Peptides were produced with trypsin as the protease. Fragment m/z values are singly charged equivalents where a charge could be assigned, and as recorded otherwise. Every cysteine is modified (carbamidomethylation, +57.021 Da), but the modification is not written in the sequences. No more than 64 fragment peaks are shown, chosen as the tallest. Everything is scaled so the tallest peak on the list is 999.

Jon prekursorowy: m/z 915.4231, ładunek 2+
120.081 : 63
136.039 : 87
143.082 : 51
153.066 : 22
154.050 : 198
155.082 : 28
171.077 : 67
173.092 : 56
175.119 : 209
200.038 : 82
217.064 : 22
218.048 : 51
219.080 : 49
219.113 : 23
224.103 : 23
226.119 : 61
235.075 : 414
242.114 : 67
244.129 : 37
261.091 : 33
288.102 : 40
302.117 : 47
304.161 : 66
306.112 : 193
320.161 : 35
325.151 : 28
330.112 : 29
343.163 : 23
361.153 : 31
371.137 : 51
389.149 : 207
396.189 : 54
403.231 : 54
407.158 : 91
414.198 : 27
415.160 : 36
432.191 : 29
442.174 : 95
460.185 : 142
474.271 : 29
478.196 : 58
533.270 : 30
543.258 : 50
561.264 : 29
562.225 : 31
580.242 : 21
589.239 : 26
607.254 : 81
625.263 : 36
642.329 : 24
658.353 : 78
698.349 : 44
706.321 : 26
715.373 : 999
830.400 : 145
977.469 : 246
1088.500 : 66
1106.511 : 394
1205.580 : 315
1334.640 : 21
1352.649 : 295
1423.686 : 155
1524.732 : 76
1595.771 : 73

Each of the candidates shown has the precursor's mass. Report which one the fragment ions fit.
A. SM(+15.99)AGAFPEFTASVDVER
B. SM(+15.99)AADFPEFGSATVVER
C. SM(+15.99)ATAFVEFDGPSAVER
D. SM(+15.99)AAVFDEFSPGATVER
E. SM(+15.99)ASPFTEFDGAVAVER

Candidate C. Matched ions (b and y): 7 for A, 7 for B, 19 for C, 7 for D and 8 for E.

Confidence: confident
Peak identities:
ion	m/z
imm(F)	120.081
internal GP	155.082
b2-CH4SO	171.077
internal AT	173.092
y1	175.119
b2-H2O	217.064
internal M(+15.99)A	219.080
internal AF	219.113
internal ATA-H2O	226.119
b2	235.075
b3-CH4SO	242.114
internal ATA	244.129
b3-H2O	288.102
y2	304.161
b3	306.112
internal TAF	320.161
b4-CH4SO	343.163
b4-H2O	389.149
y3	403.231
b4	407.158
b5-CH4SO	414.198
b5-H2O	460.185
y4	474.271
b5	478.196
b6-CH4SO	561.264
b6-H2O	607.254
b6	625.263
y6	658.353
y7-NH3	698.349
b7-H2O	706.321
y7	715.373
y8	830.400
y9	977.469
y10-H2O	1088.500
y10	1106.511
y11	1205.580
y12-H2O	1334.640
y12	1352.649
y13	1423.686
y14	1524.732
y15	1595.771